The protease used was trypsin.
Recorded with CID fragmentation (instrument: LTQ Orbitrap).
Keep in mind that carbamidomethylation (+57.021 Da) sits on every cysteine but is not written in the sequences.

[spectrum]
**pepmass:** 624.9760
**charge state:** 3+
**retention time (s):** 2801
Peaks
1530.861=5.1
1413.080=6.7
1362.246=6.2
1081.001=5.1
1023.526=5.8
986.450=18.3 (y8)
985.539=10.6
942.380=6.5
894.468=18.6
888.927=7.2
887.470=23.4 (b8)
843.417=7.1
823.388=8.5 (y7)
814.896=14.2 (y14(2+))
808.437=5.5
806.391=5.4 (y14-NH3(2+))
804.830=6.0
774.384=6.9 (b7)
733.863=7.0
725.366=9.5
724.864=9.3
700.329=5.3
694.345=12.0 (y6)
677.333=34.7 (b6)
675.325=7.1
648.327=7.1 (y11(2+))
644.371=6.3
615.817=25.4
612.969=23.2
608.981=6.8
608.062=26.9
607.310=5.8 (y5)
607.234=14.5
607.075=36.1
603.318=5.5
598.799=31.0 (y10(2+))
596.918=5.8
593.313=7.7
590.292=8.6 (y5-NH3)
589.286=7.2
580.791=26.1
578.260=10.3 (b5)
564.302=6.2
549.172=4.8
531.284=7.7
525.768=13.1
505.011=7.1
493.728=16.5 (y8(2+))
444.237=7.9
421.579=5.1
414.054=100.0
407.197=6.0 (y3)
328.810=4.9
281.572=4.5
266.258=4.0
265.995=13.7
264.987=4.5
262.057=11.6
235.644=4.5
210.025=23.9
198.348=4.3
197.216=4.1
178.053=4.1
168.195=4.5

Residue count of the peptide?
16 amino acid residues.

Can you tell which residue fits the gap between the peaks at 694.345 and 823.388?
Difference 129.043, in line with glutamate (E) (residue mass 129.043).

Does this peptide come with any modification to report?
No modifications to list.

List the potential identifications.
MLEGFVPIYESTVMEK [0.99]

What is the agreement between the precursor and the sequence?
By calculation the m/z is 624.9756, which means an error of +0.7 ppm.